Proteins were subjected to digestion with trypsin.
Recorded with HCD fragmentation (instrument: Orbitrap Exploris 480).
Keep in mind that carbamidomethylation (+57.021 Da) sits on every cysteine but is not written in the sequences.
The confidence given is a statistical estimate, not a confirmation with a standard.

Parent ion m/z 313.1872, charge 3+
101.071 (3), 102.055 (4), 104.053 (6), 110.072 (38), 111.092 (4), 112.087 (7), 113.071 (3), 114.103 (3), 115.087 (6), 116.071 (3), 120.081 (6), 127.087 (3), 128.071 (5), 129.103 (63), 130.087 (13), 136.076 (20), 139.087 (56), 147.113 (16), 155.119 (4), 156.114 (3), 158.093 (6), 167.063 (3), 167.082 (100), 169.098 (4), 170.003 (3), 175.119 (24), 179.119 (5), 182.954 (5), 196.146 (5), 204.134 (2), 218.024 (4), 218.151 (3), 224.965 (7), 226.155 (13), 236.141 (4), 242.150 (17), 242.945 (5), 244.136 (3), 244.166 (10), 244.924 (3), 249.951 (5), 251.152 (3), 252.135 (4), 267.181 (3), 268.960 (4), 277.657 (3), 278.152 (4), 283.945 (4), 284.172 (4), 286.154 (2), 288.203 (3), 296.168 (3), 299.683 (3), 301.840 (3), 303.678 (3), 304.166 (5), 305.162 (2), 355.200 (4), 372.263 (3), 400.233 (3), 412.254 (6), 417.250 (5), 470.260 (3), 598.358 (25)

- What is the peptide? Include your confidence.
  NPKPEKPK
Est. probability: 99%

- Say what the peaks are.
  147.113 y(1), 244.166 y(2), 372.263 y(3), 598.358 y(5), 299.683 y(5)(2+), 412.254 y(7)(2+), 129.103 y(1)-H2O, 130.087 y(1)-NH3, 226.155 y(2)-H2O, 242.150 y(4)-H2O(2+), 102.055 immonium E

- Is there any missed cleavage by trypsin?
  It has none.

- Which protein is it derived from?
  Large ribosomal subunit protein eL6 (A0A8R2C754), residues 60 to 67 (other genes whose proteins hold it: 1).